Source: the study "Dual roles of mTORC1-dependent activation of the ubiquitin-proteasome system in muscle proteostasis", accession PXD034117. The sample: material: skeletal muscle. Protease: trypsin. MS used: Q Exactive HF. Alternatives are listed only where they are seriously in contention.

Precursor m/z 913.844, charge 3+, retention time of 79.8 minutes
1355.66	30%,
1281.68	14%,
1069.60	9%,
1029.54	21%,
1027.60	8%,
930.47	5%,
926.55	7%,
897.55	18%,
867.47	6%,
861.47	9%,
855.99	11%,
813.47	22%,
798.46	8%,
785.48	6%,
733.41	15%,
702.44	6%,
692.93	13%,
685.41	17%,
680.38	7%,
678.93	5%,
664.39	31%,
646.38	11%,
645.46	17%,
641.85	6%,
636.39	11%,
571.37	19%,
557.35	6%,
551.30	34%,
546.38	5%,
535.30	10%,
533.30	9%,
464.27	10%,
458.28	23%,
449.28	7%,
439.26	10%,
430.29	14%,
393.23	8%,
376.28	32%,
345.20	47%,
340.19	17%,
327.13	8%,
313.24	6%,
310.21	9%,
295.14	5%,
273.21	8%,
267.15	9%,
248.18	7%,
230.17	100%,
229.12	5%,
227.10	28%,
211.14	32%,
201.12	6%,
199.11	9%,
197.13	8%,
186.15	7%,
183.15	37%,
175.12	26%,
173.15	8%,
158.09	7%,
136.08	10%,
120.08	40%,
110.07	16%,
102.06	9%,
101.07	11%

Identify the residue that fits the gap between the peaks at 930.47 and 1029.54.
Observed difference: 99.07. Matching residue: valine (V). Residue mass: 99.07.

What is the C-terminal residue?
Arginine, written R.

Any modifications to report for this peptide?
Yes (a TMT 6/10/11-plex tag on the N-terminus and a TMT 6/10/11-plex tag on K8).

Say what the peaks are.
- 175.12: y1 +R
- 930.47: y8
- 1029.54: y9 +V
- 1355.66: y12 +PND
- 345.20: b1 +[+229.1629]-D
- 458.28: b2 +I
- 571.37: b3 +L
- 685.41: b4 +N
- 813.47: b5 +Q
- 926.55: b6 +I
- 1027.60: b7 +T
- 692.93: b8++ +K[+229.1629]
- 855.99: b11++ +PND
- 158.09: y1-NH3
- 430.29: a2
- 785.48: a5
- 327.13: internal PND
- 101.07: Q immonium
- 120.08: F immonium
- 136.08: Y immonium
- 230.17: tag ion

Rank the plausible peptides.
  [+229.1629]-DILNQITK[+229.1629]PNDVYSFSLASR	firm, 99%

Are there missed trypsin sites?
Zero missed sites.

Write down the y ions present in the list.
y1, y8, y9 and y12.

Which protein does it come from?
Ovalbumin (SERPINB14, P01012, Gallus gallus), residues 86 to 105.